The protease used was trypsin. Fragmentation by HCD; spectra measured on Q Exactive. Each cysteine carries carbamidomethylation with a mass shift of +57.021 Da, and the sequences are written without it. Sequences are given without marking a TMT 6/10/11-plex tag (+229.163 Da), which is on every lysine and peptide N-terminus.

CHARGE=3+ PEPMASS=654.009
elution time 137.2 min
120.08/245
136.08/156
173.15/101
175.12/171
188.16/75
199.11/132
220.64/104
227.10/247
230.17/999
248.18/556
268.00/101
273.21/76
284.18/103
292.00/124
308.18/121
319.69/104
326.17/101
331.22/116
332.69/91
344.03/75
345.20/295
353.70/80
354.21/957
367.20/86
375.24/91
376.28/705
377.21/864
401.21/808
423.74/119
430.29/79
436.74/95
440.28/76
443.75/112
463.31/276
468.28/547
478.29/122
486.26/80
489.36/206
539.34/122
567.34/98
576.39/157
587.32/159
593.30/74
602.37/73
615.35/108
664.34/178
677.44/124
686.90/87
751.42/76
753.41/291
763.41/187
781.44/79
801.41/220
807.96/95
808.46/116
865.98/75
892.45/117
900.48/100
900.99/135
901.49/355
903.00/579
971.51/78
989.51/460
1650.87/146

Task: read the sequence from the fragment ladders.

Precursor m/z = 654.009, charge = 3+, neutral mass = 1959.005 Da.

Starting from water plus a proton (19.018), the y series reads from the C-terminus:
y1 175.12: +156.10 = R
y3 375.24: +200.12 = a gap that may be L/I + S, or T + V (this step gives no order)
y ion 593.30: +218.06 = a gap that may be A + M(+15.99), or M + S (this step gives no order)
y ion 664.34: +71.04 = A
y ion 763.41: +99.07 = V
y ion 892.45: +129.04 = E
y ion 989.51: +97.06 = P
Final y -> MH+: 970.50 = an unresolved gap

b series, N-terminal end first, starting from the mass of a proton (1.007):
b1 331.22: +330.21 = T with the terminal +229.16
b2 468.28: +137.06 = H
b3 567.34: +99.06 = V
b ion 753.41: +186.07 = a gap that may be W, or A + D, or E + G (this step gives no order)
b ion 900.48: +147.07 = F
b ion 971.51: +71.03 = A

That gives THV(186.07 Da)FAPEVA(218.06 Da)(200.12 Da)R; these steps do not settle the rest.

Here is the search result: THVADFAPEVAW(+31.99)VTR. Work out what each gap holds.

AD accounts for the 186.07 gap (calc. 186.064).
W(+31.99) accounts for the 218.06 gap (calc. 218.069).
VT accounts for the 200.12 gap (calc. 200.116).
Its calculated mass is 1959.005 Da, and the precursor gives 1959.005.

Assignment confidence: 90%
Ion assignments:
m/z 120.08: Imm-F
m/z 175.12: y1
m/z 230.17: cleaved tag
m/z 284.18: b3 2+
m/z 319.69: b4 2+
m/z 326.17: int(PEV)
m/z 331.22: b1
m/z 375.24: y3
m/z 377.21: b5 2+
m/z 440.28: a2
m/z 468.28: b2
m/z 486.26: b7 2+
m/z 567.34: b3
m/z 593.30: y4
m/z 664.34: y5
m/z 753.41: b5
m/z 763.41: y6
m/z 892.45: y7
m/z 900.48: b6
m/z 971.51: b7
m/z 989.51: y8